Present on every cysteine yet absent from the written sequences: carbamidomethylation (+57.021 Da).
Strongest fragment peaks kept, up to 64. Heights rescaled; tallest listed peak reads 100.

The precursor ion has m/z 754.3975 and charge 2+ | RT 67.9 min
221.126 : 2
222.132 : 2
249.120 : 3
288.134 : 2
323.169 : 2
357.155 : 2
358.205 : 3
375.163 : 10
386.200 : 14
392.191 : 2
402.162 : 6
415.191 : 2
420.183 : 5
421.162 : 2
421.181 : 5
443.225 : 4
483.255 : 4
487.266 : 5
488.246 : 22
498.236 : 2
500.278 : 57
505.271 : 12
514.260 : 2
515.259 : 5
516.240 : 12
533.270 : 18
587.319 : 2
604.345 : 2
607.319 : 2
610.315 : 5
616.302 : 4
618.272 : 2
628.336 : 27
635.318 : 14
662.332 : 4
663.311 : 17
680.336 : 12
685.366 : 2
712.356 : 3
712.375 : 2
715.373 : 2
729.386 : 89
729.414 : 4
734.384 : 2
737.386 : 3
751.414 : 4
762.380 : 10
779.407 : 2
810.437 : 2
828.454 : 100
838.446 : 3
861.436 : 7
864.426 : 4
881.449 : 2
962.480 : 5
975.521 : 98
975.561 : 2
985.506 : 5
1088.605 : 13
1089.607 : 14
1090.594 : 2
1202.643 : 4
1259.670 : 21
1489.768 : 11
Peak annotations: 500.28 = y4+, 628.34 = y5+ +Q, 729.39 = y6+ +T, 828.45 = y7+ +V, 975.52 = y8+ +F, 1088.61 = y9+ +L, 1202.64 = y10+ +N, 1259.67 = y11+ +G, 249.12 = b2+ +FT, 420.18 = b4+ +GN, 533.27 = b5+ +L, 680.34 = b6+ +F, 779.41 = b7+ +V, 386.20 = y3-NH3+, 483.26 = y4-NH3+, 712.36 = y6-NH3+, 810.44 = y7-H2O+, 288.13 = b3-H2O+, 515.26 = b5-H2O+, 516.24 = b5-NH3+, 662.33 = b6-H2O+, 663.31 = b6-NH3+, 762.38 = b7-NH3+, 221.13 = a2+, 392.19 = a4+, 505.27 = a5+, 751.41 = a7+, 1089.61 = y9+ isotope
Potential peptides: {"FTGNLFVTQPLDR": "high"}
Molecular formula: C69H106N18O20
Theoretical neutral mass: 1506.7831 Da
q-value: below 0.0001
Protein match: Cadherin-1 (LOC113106334, A0A6P6PS88)
Residues: 217-229
Order not shown by the fragments: F1-T2, P10-R13

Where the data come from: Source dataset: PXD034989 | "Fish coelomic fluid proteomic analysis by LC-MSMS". The proteins had been digested by trypsin. Spectra from timsTOF Pro.